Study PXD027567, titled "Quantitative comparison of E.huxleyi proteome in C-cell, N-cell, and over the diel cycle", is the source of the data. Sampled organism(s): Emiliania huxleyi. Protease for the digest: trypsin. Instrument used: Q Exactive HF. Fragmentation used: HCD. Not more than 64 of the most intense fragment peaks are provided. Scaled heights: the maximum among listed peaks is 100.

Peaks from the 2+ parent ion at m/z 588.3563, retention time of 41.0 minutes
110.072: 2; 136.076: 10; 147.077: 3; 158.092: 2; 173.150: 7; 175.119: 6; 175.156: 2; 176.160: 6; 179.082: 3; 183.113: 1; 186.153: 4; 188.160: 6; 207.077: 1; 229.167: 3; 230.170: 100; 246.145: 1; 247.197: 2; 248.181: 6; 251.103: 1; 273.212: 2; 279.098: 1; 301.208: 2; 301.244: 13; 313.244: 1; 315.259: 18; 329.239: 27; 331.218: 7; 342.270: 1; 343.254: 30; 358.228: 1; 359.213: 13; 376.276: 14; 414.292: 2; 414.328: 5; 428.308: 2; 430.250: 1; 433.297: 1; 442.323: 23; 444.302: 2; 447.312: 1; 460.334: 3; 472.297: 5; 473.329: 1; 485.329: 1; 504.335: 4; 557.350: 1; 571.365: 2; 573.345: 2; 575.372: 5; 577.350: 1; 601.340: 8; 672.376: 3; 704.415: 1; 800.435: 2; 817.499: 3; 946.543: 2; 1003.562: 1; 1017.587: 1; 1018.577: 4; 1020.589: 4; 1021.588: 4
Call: [+229.1629]-ELEAAGK[+229.1629]
Confidence: 0.99
PTMs: a TMT 6/10/11-plex tag on the N-terminus and a TMT 6/10/11-plex tag on K7; Share of listed intensity explained: 44%; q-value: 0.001; Neutral mass: 1174.698 Da
Peaks accounted for: cleaved tag at 230.170, a(1) at 331.218, b(1) at 359.213, y(1) at 376.276, y(2) at 433.297, a(2) at 444.302, b(2) at 472.297, y(3) at 504.335, a(3) at 573.345, y(4) at 575.372, b(3) at 601.340, b(4) at 672.376, y(5) at 704.415, b(6) at 800.435, y(6) at 817.499